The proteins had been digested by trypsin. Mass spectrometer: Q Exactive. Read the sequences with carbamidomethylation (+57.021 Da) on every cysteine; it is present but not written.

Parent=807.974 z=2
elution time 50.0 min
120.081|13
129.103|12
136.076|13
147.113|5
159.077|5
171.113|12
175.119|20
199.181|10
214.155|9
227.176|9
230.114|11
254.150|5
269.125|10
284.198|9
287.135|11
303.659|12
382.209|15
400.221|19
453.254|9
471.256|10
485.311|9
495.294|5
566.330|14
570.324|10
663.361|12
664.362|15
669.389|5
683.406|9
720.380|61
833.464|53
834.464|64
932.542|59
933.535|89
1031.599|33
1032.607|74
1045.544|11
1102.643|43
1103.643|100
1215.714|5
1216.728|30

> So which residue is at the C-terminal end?
R, that is, arginine.

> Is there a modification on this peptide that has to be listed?
Modifications to report: none.

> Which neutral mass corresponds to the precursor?
A neutral mass of 1613.933 Da follows from (m/z − 1.00728) × 2.

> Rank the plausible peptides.
LGTQLAVVIGGGNIFR [0.99]

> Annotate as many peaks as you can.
{"120.081": "immonium F", "159.077": "int GT", "171.113": "b2", "175.119": "y1", "230.114": "int TQ", "254.150": "b3-H2O", "269.125": "int GTQ-H2O", "284.198": "int LAV", "287.135": "int GTQ", "382.209": "b4-H2O", "400.221": "b4", "495.294": "b5-H2O", "566.330": "b6-H2O", "663.361": "y6", "683.406": "b7", "720.380": "y7", "833.464": "y8", "932.542": "y9", "1031.599": "y10", "1102.643": "y11", "1215.714": "y12"}

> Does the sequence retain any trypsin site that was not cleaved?
None present.